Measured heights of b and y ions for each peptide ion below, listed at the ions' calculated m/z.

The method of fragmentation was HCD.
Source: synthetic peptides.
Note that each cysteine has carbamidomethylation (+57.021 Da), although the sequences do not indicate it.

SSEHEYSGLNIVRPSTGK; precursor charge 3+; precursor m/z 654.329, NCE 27
(147.113 31) = y1
(204.134 16) = y2
(305.182 9) = y3
(372.722 9) = y7^2+
(441.173 34) = b4
(486.285 28) = y9^2+
(489.267 22) = y5
(542.827 9) = y10^2+
(552.733 25) = b10^2+
(570.215 46) = b5
(571.338 25) = y11^2+
(609.275 17) = b11^2+
(614.854 33) = y12^2+
(696.386 100) = y13^2+
(733.279 20) = b6
(736.860 11) = b13^2+
(744.436 52) = y7
(760.907 83) = y14^2+
(829.436 50) = y15^2+
(877.332 24) = b8
(907.937 24) = b17^2+
(971.563 18) = y9
(990.416 17) = b9
(1104.459 26) = b10

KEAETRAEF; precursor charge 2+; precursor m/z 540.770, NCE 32
(166.086 6) = y1
(258.145 7) = b2
(295.129 1) = y2
(312.161 2) = y5^2+
(329.182 3) = b3
(358.190 1) = b6^2+
(393.709 1) = b7^2+
(458.225 16) = b4
(458.230 16) = b8^2+
(522.267 3) = y4
(559.272 1) = b5
(623.315 27) = y5
(715.373 1) = b6
(752.357 17) = y6
(786.410 1) = b7
(823.394 100) = y7
(915.453 2) = b8
(952.437 93) = y8

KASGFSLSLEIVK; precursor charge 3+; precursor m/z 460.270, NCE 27
(147.113 30) = y1
(200.139 10) = b2
(246.181 12) = y2
(287.171 2) = b3
(289.650 2) = b6^2+
(301.200 3) = y5^2+
(344.193 7) = b4
(344.716 6) = y6^2+
(359.265 10) = y3
(389.708 2) = b8^2+
(401.258 2) = y7^2+
(446.250 2) = b9^2+
(488.308 27) = y4
(491.261 22) = b5
(578.293 58) = b6
(601.392 26) = y5
(688.424 100) = y6
(691.377 22) = b7
(778.409 6) = b8
(801.508 12) = y7
(888.540 3) = y8
(1020.536 4) = b10

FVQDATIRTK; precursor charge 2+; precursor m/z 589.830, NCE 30
(147.113 7) = y1
(247.144 36) = b2
(248.160 1) = y2
(345.219 4) = y6^2+
(375.203 9) = b3
(404.262 12) = y3
(466.762 55) = y8^2+
(490.230 8) = b4
(516.296 25) = y9^2+
(517.346 12) = y4
(561.267 1) = b5
(618.393 27) = y5
(689.430 42) = y6
(804.457 72) = y7
(931.500 2) = b8
(932.516 100) = y8
(1031.584 4) = y9
(1032.547 4) = b9

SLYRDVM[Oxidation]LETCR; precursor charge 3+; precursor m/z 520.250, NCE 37
(175.119 43) = y1
(201.123 28) = b2
(318.161 4) = b5^2+
(335.150 16) = y2
(367.695 3) = b6^2+
(436.197 100) = y3
(565.240 82) = y4
(598.282 9) = y9^2+
(635.315 75) = b5
(678.324 89) = y5
(679.813 56) = y10^2+
(734.383 55) = b6
(736.355 4) = y11^2+
(825.359 6) = y6
(881.419 25) = b7
(924.428 2) = y7
(994.503 3) = b8
(1039.455 3) = y8

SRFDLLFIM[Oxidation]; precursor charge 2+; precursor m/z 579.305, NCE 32
(166.053 97) = y1
(244.140 2) = b2
(279.137 41) = y2
(426.206 5) = y3
(506.236 20) = b4
(619.320 21) = b5
(732.404 61) = b6
(879.472 100) = b7
(992.556 26) = b8